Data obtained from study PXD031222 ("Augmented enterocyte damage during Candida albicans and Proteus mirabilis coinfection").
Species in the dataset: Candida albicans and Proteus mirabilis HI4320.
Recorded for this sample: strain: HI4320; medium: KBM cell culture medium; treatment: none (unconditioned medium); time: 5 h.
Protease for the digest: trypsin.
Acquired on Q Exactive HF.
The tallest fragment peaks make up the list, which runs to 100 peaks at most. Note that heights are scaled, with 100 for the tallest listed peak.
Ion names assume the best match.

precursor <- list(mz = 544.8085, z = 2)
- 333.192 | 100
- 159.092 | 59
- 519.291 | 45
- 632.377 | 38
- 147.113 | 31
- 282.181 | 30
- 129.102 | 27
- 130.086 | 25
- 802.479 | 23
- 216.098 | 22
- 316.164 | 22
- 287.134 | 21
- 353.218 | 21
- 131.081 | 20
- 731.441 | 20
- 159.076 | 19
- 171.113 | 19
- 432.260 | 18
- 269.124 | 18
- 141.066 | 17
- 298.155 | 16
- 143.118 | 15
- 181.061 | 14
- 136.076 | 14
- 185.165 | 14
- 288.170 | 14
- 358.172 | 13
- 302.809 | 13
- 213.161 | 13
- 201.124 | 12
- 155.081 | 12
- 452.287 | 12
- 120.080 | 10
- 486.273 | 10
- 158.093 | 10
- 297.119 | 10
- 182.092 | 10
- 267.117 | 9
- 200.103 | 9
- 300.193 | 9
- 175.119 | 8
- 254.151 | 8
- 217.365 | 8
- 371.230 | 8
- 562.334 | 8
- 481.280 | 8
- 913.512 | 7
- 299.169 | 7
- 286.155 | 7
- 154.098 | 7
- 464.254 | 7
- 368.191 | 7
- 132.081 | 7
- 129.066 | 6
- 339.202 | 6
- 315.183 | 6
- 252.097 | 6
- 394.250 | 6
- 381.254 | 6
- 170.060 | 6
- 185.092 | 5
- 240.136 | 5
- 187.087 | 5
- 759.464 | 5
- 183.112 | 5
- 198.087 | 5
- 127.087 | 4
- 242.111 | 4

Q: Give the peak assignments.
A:
ion	m/z
y1 +K	147.11
y2 +W	333.19
y3 +V	432.26
y4 +S	519.29
y5 +L	632.38
y6 +V	731.44
y7 +A	802.48
b2 +AS	159.08
b3 +Q	287.13
b4 +A	358.17
y1-H2O	129.10
y1-NH3	130.09
y2-H2O	315.18
y2-NH3	316.16
y8-NH3	913.51
b2-H2O	141.07
b3-H2O	269.12
a2	131.08
internal AV-CO	143.12
internal AV	171.11
internal LS-H2O	183.11
internal VL-CO	185.17
internal SQ-H2O	198.09
internal QA	200.10
internal LS	201.12
internal VL	213.16
internal SQ	216.10
internal VLS-H2O	282.18
internal VW	286.16
internal QAV	299.17
internal VLS	300.19
internal AVLS	371.23
internal LSVW	486.27
imm(W)	159.09

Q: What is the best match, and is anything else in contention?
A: ASQAVLSVWK
Confidence in the match: confident